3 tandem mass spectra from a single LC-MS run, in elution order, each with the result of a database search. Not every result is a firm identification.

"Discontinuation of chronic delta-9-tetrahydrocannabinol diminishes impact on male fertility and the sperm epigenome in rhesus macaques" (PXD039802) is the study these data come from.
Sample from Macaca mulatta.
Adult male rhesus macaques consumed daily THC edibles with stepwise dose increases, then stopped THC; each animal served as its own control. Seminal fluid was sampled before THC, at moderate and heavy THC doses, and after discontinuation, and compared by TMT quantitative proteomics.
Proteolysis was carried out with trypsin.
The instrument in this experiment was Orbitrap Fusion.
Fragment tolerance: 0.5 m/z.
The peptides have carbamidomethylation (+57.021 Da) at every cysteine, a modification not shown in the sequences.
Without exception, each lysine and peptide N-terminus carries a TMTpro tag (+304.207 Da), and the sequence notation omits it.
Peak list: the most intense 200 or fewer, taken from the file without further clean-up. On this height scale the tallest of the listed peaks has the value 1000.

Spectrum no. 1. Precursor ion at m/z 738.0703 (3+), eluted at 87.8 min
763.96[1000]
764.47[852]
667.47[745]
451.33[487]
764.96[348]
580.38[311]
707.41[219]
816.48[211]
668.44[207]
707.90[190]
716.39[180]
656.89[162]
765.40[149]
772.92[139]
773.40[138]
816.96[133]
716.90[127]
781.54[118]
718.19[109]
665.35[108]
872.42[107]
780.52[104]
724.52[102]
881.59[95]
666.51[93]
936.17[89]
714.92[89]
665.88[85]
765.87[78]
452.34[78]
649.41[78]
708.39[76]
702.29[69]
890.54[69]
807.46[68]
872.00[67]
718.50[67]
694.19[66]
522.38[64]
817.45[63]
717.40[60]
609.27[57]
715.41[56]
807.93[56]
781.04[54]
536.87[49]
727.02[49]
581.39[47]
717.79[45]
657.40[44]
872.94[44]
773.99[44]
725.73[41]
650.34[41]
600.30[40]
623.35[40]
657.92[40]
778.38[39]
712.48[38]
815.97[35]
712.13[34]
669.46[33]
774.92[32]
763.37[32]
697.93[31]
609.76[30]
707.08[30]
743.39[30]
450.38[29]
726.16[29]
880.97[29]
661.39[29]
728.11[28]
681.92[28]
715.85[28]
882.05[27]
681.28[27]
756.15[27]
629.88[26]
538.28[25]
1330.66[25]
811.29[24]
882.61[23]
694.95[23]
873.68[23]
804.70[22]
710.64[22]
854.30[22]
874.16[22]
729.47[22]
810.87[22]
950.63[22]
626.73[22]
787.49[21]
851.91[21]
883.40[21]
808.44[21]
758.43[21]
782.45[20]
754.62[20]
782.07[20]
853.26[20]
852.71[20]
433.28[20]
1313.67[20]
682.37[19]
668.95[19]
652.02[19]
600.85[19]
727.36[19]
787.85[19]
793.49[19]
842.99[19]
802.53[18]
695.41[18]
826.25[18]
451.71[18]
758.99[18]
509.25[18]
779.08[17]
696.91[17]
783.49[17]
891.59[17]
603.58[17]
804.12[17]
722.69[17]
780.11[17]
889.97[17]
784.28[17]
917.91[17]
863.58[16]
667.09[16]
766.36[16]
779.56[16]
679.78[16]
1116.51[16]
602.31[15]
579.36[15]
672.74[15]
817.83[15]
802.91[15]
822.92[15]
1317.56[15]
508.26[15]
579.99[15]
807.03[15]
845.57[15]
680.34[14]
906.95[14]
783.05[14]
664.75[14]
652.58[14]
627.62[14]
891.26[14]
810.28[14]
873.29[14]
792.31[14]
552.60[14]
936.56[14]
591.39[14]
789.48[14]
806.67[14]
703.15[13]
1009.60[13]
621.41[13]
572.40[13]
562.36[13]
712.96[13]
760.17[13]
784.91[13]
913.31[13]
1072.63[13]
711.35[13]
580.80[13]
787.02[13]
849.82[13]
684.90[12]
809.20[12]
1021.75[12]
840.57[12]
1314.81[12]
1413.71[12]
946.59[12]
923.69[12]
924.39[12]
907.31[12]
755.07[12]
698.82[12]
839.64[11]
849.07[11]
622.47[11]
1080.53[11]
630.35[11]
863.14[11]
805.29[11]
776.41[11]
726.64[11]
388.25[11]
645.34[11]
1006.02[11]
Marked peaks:
m/z 451.33: y1 +K
m/z 580.38: y2 +E
m/z 667.47: y3 +S
m/z 780.52: y4 +I
m/z 881.59: y5 +T
m/z 661.39: y9++
m/z 743.39: b3 +QYM(+15.99)
m/z 1330.66: b8
m/z 665.88: b8++
m/z 716.39: b9++ +T
m/z 772.92: b10++ +I
m/z 816.48: b11++ +S
m/z 649.41: y3-H2O
m/z 656.89: b8-H2O++
m/z 707.41: b9-H2O++
m/z 763.96: b10-H2O++
m/z 715.41: a3
m/z 650.34: y3-H2O isotope
m/z 668.44: y3 isotope
Matches:
- QYM(+15.99)FPETLTISEK via the M+1 peak (firm)

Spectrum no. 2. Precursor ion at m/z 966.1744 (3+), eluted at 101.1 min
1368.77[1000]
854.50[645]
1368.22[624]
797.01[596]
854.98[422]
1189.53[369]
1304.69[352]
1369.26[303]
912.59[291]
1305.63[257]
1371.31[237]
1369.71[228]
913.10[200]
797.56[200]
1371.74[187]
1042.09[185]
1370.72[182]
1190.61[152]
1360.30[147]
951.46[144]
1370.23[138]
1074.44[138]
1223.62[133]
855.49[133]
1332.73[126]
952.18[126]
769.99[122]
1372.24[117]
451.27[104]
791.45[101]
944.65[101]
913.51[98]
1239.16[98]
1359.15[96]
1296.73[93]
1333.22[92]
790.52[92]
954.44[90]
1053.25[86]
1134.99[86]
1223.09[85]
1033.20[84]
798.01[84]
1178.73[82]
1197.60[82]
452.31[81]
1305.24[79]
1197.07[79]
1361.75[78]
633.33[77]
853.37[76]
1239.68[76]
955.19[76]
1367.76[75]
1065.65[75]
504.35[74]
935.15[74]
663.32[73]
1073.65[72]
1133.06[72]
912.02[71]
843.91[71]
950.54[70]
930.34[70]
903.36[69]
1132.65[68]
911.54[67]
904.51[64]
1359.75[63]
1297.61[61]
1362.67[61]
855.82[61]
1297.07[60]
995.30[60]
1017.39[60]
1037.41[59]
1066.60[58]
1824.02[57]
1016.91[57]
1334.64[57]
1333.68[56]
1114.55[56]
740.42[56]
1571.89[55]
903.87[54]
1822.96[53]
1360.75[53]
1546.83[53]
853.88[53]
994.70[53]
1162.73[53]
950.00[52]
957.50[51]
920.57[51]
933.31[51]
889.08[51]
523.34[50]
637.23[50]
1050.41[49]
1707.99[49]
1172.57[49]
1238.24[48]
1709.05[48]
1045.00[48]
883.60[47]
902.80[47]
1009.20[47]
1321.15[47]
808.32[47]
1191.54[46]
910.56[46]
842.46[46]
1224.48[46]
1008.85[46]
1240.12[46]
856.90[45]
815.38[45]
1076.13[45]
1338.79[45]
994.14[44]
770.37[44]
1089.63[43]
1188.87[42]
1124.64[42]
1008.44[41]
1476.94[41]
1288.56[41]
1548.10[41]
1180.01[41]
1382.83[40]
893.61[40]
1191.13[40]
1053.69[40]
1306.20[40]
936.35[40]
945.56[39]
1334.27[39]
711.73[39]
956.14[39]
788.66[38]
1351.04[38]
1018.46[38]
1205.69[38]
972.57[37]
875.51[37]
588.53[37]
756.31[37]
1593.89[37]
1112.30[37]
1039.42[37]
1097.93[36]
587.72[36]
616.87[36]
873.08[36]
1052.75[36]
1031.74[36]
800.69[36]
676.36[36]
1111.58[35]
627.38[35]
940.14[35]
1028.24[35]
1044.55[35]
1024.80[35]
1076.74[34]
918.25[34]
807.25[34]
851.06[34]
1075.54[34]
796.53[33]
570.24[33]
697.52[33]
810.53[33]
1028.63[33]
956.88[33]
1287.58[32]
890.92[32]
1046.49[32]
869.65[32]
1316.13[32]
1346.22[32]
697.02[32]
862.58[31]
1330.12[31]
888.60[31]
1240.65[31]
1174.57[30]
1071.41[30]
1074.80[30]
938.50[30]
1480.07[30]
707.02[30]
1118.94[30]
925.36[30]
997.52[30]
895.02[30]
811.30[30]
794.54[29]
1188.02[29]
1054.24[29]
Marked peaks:
m/z 504.35: y4
m/z 633.33: y5 +E
m/z 1065.65: y6 +K
m/z 1178.73: y7 +L
m/z 797.01: y11++
m/z 1707.99: y12 +D
m/z 854.50: y12++
m/z 1822.96: y13 +N(+0.98)
m/z 1223.09: y18++
m/z 523.34: b2 +FA
m/z 911.54: b5 +NCN
m/z 1074.44: b6 +Y
m/z 1189.53: b7 +N(+0.98)
m/z 1304.69: b8 +D
m/z 1197.60: b15++
m/z 1066.60: y6 isotope
m/z 1190.61: b7 isotope
m/z 1709.05: y12 isotope
m/z 1824.02: y13 isotope
Matches:
- FANCNYN(+0.98)DISTLLKESELR (firm)

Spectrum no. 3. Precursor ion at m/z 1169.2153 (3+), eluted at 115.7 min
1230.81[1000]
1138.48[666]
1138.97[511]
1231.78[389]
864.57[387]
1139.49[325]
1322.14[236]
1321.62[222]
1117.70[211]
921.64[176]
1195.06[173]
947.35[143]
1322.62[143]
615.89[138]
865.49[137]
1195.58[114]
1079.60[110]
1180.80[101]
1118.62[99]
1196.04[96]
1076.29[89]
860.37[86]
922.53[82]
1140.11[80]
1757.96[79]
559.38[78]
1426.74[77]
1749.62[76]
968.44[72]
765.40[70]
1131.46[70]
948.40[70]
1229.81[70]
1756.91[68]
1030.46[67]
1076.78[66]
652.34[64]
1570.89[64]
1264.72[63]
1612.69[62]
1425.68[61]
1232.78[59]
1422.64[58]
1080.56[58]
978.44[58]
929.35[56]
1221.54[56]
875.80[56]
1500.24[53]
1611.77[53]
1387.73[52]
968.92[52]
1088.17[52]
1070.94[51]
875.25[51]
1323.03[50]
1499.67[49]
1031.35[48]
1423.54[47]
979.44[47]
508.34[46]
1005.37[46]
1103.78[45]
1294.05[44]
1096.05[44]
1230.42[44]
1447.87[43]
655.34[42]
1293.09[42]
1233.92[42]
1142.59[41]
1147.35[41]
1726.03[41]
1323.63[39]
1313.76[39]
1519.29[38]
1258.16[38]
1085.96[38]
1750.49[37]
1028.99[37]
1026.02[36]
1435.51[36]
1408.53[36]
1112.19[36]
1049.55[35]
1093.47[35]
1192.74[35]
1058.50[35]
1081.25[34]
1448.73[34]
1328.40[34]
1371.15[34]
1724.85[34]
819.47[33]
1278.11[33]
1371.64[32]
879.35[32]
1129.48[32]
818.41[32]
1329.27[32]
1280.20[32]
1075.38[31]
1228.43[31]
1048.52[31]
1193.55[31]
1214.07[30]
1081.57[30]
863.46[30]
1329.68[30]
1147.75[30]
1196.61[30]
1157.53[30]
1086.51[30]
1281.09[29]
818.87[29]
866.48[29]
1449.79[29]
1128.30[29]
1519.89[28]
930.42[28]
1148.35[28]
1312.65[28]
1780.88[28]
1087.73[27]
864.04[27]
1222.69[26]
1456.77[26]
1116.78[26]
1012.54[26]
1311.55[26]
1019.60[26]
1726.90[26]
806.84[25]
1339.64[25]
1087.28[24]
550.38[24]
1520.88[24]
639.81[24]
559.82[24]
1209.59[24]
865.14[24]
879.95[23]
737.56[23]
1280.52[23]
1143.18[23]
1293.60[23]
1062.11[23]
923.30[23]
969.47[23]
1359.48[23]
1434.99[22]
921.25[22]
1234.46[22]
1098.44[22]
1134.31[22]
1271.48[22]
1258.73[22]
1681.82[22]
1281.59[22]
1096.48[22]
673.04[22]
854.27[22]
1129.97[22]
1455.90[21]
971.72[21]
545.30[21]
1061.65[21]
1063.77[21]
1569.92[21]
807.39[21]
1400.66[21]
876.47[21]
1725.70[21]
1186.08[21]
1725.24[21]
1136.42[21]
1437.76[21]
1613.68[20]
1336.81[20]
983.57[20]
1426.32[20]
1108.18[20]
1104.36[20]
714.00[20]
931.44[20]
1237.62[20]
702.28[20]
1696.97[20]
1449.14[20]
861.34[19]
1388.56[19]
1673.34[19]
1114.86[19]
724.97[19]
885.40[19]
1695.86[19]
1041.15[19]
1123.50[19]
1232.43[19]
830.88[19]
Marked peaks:
m/z 508.34: y2 +GK
m/z 655.34: y3 +M(+15.99)
m/z 818.41: y4 +Y
m/z 978.44: y5 +C
m/z 1079.60: y6 +T
m/z 1192.74: y7 +I
m/z 1321.62: y8 +E
m/z 1058.50: b6
m/z 1221.54: b7 +Y
m/z 1425.68: b9 +GF
m/z 1611.77: b10 +W
m/z 1724.85: b11 +L
m/z 1080.56: y6 isotope
m/z 1193.55: y7 isotope
m/z 1222.69: b7 isotope
m/z 1612.69: b10 isotope
Matches:
- LSYTCEYGFWLSEEN(+0.98)EITCYM(+15.99)GK (tentative)
- LSYTCEYGFWLSEENEITCYM(+15.99)GK via the M+1 peak (speculative)